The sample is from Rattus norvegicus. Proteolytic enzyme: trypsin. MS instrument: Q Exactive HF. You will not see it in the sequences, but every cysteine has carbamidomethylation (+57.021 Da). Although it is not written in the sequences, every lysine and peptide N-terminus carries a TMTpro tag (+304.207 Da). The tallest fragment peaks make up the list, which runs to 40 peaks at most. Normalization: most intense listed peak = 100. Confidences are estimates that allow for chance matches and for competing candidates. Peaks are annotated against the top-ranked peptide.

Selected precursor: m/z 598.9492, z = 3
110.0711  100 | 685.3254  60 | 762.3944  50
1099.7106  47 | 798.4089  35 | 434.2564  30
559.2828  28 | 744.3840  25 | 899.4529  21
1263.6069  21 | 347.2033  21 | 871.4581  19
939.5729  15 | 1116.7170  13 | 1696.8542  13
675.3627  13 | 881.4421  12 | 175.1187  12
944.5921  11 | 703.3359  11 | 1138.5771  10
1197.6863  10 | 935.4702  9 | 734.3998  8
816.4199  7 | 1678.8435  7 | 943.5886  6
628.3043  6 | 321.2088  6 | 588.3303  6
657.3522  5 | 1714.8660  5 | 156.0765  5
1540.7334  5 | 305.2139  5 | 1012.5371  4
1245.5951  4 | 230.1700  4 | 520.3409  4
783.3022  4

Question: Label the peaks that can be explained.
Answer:
y1 +R 175.1187
y3 +TA 347.2033
y5 +PD 559.2828
y7 +GS(+79.97) 783.3022
b1 +E 434.2564
b3 +PG 588.3303
b4 +S 675.3627
b5 +S 762.3944
b6 +H 899.4529
b7 +L 1012.5371
y6-H3PO4 628.3043
y7-H3PO4 685.3254
y8-H3PO4 798.4089
y9-H3PO4 935.4702
y13-H3PO4 1263.6069
b4-H2O 657.3522
b5-H2O 744.3840
b6-H2O 881.4421
b9-H3PO4 1138.5771
a5 734.3998
a6 871.4581
imm H 110.0711
intact tag 305.2139

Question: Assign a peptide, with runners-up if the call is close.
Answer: EPGSSHLGS(+79.97)PDTAR
Reliability: 99%
Other contenders: none

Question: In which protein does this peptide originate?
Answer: Regulator of G-protein signaling 14 (Rgs14, O08773), residues 195 to 208.